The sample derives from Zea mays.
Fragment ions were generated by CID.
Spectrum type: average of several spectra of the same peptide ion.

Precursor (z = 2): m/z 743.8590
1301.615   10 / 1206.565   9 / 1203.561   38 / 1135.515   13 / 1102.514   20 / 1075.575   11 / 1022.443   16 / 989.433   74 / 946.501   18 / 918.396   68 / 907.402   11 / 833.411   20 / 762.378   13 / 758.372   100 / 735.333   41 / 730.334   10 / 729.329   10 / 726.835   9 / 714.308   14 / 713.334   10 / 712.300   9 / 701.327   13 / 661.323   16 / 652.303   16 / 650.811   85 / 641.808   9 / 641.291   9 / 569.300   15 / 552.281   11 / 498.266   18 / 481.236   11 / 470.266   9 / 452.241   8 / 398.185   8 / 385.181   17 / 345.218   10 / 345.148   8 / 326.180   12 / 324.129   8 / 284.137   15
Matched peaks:
* 284.137 = b2
* 345.218 = y3
* 385.181 = b3
* 470.266 = a4
* 498.266 = b4
* 569.300 = b5
* 641.808 = y12-H2O++
* 650.811 = y12++
* 661.323 = y6
* 701.327 = a6
* 729.329 = b6
* 735.333 = parent-NH3++
* 758.372 = y7
* 918.396 = y8
* 989.433 = y9
* 1102.514 = y10
* 1203.561 = y11
Suggested sequence: WPTLAC(cam)PSNDGLR
Conf.: very strong, 99%
Not ruled out: none
Mods: carbamidomethylation on C6
Formula: C64H99N19O20S
Matched intensity: 68%
Bonds covered: 8 of 12
Residues the ladder does not order: S8-D10, G11-R13